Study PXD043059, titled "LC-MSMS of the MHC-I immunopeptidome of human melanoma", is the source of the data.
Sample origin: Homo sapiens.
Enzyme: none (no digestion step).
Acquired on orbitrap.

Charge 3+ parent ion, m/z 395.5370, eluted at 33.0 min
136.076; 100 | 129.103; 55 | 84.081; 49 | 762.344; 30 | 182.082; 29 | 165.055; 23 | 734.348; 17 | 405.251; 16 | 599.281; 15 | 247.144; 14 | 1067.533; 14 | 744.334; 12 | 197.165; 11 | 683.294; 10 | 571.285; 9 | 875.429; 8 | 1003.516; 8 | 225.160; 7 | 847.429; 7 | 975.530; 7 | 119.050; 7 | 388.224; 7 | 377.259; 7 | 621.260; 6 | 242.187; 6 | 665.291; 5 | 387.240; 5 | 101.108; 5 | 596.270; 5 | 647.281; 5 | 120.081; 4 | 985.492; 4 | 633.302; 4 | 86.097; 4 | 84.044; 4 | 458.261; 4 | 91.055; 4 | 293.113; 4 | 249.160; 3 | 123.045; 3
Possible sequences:
#1 KIYPSREEY, 0.99
Mods: none; Chemical formula: C54H81N13O17; Theoretical neutral mass: 1183.5873 Da; Precursor error: +1.5 ppm; Backbone bonds with an ion: 5 of 8; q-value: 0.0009; Source protein: E3 ubiquitin-protein ligase RING1 (RING1, Q06587); Protein positions: 109-117; Species: Homo sapiens; Neutral mass: 1183.589 Da; Residues the ladder does not order: K1-I2, R6-E8
Annotation: {"182.082": "y1 +Y", "596.270": "y4 +REE", "683.294": "y5 +S", "242.187": "b2 +KI", "405.251": "b3 +Y", "1003.516": "b8", "293.113": "y2-H2O", "665.291": "y5-H2O", "762.344": "y6-H2O", "225.160": "b2-NH3", "387.240": "b3-H2O", "388.224": "b3-NH3", "101.108": "a1", "377.259": "a3", "975.530": "a8", "599.281": "PSREE internal", "84.044": "imm E-H2O", "84.081": "imm K-NH3", "86.097": "imm L/I", "136.076": "imm Y"}